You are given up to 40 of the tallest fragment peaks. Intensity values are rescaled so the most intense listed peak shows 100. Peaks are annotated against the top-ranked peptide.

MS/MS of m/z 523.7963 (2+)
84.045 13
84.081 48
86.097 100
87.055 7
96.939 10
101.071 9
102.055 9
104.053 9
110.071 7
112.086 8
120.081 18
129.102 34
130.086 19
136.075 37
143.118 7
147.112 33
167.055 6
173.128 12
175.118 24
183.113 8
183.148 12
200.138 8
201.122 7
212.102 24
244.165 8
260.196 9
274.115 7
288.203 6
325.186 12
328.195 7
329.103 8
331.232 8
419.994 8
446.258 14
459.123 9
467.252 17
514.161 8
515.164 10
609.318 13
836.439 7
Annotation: y1+ +K (147.112), y2+ +L (260.196), y3+ +A (331.232), y4+ +N(+0.98) (446.258), y5+ +Y (609.318), y7+ +NI (836.439), y8++ +P (467.252), b3+ +LPN (325.186), y1-H2O+ (129.102), y1-NH3+ (130.086), a2+ (183.148), int PN (212.102), immonium K-NH3 (84.081), immonium L/I (86.097), immonium N (87.055), immonium Y (136.075)
Peptide matches:
1. LPNIYN(+0.98)ALK [firm, 99%]
Precursor error: -2.6 ppm
Share of listed intensity explained: 64%
From protein: ATP synthase subunit beta (atpD, A0A0K2G7Z8)
Location: 23-31

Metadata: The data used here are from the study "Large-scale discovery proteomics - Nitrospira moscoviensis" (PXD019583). Taxonomy: Nitrospira moscoviensis. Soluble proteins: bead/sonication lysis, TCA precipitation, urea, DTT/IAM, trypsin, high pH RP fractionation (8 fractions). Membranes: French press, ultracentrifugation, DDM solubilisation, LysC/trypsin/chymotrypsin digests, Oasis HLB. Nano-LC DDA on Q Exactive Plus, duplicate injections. Experimental condition: run type: fraction series; strain: M-1; genome: NZ_CP011801.1; material: cells; medium: NOB mineral salts medium with nitrite; setting: membrane bioreactor, steady state; extract: soluble protein fraction, high pH reversed-phase fractionated; fraction: high pH fraction 3. Peptides were produced with trypsin as the protease.